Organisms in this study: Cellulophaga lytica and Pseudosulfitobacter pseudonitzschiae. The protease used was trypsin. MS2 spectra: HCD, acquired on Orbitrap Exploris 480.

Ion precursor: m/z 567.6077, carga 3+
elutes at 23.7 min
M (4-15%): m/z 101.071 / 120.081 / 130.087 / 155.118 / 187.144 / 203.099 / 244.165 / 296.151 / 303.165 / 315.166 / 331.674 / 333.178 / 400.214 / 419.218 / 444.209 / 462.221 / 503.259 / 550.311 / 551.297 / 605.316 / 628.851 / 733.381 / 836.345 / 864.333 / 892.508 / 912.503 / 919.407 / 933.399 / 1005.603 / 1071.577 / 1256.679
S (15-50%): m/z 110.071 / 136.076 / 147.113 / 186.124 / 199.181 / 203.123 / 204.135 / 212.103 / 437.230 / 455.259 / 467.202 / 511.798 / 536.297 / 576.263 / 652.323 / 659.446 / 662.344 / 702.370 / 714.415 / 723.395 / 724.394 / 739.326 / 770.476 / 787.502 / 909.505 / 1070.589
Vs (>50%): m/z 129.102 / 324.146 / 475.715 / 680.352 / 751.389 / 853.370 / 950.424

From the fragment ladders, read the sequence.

The precursor has m/z 567.6077 and charge 3+, which gives a neutral mass of 1699.801 Da.

y ladder (C-terminus first), start = water + proton (19.018):
y1 147.113: +128.095 = K
y2 204.135: +57.022 = G
y3 333.178: +129.043 = E
y4 462.221: +129.043 = E
y5 576.263: +114.042 = N
y6 739.326: +163.063 = Y
y7 853.370: +114.044 = N
y8 950.424: +97.054 = P
Delta (MH+ - last y): 750.38 = an unresolved gap

b series | from N-terminus | start H+ (1.007):
b2 324.146: +323.139 = possibly H + W
b3 437.230: +113.084 = L/I
b4 536.297: +99.067 = V
b6 680.352: +144.055 = possibly G + S
b7 751.389: +71.037 = A

The steps fix (323.139 Da)LV(144.055 Da)APNYNEEGK, where a mass stands for residues that they leave open. I and L are not distinguished.

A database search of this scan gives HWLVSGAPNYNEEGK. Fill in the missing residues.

Gap 323.139 -> HW (323.138)
Gap 144.055 -> SG (144.053)
Whole peptide: calculated 1699.795 Da, measured 1699.801.

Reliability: high, 99%
Ion assignments: 110.071 = imm(H); 129.102 = y1-H2O; 130.087 = y1-NH3; 136.076 = imm(Y); 147.113 = y1; 186.124 = y2-H2O; 204.135 = y2; 212.103 = internal-PN; 296.151 = a2; 303.165 = b5-H2O++; 315.166 = y3-H2O; 324.146 = b2; 331.674 = b6-H2O++; 333.178 = y3; 419.218 = b3-H2O; 437.230 = b3; 444.209 = y4-H2O; 462.221 = y4; 467.202 = y8-NH3++; 475.715 = y8++; 536.297 = b4; 576.263 = y5; 605.316 = b5-H2O; 662.344 = b6-H2O; 680.352 = b6; 723.395 = a7; 733.381 = b7-H2O; 739.326 = y6; 751.389 = b7; 836.345 = y7-NH3; 853.370 = y7; 933.399 = y8-NH3; 950.424 = y8
Another precursor seems to contribute: TTLKEEPIQGILTKK (3+, m/z 567.01): 659.446 = y6; 702.370 = b6; 787.502 = y7; 912.503 = b8